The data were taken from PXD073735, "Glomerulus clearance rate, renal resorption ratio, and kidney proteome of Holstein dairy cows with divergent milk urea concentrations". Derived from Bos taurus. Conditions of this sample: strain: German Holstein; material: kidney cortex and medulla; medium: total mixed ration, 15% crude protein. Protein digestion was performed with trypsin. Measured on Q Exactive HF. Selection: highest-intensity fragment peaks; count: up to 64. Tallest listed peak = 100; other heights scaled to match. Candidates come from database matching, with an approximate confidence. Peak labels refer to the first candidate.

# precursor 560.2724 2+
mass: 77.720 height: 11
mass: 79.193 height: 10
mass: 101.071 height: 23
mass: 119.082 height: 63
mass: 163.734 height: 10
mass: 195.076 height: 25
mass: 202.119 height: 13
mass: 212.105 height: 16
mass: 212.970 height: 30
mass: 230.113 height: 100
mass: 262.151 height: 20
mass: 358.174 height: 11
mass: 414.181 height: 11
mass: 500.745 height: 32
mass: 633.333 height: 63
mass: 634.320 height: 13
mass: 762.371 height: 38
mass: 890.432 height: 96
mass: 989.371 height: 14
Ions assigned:
262.151 → y2 +SR
633.333 → y6
762.371 → y7 +E
890.432 → y8 +Q
230.113 → b2 +TQ
358.174 → b3 +Q
500.745 → y9-H2O++
212.105 → b2-H2O
202.119 → a2
101.071 → Q immonium
Suggested sequence: TQQEGSQVSR
Est. probability: 90%
Close rivals: -
PTMs: none | Molecular formula: C43H74N16O19 | Calculated mass: 1118.5316 Da | Intensity explained: 69% | Bond coverage: 4 of 9 | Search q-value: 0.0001 | Protein: Small ribosomal subunit protein mS23 (MRPS23, Q2NL27) | Protein's organism: Bos taurus | Observed mass: 1118.530 Da